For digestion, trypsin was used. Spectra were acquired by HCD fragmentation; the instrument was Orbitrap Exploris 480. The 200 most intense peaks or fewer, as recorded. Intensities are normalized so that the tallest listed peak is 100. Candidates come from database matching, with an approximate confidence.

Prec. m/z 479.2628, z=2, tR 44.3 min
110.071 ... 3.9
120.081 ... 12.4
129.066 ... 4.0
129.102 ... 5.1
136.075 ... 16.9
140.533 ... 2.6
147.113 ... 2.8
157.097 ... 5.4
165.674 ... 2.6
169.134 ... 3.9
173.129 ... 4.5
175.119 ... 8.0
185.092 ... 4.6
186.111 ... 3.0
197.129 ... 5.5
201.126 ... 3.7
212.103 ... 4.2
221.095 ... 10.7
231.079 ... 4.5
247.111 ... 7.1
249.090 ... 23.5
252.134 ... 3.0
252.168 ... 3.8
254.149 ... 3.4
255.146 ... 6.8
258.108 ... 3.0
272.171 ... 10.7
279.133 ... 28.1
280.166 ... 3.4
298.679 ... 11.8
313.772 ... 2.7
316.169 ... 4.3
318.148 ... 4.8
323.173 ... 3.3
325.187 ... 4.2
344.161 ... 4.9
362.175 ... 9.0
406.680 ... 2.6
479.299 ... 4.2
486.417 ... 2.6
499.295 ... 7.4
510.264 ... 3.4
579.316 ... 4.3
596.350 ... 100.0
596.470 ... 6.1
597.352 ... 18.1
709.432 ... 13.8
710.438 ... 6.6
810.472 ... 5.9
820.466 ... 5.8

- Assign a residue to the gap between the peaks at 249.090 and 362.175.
  Taking the difference yields 113.085, in agreement with leucine or isoleucine (L/I), residue mass 113.084.

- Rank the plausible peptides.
  M(ox)TLPNLPR - 99%

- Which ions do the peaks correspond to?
  596.35 [y5], 249.09 [b2], 597.35 [y5 iso1], 709.43 [y6], 298.68 [y5(2+)], 272.17 [y2], 221.10 [a2], 362.18 [b3], 175.12 [y1], 499.30 [y4], 255.15 [y2-NH3], 710.44 [y6 iso1], 810.47 [y7], 344.16 [b3-H2O], 185.09 [b2-CH4SO], 231.08 [b2-H2O], 579.32 [y5-NH3], 212.10 [internal-PN], 325.19 [internal-LPN]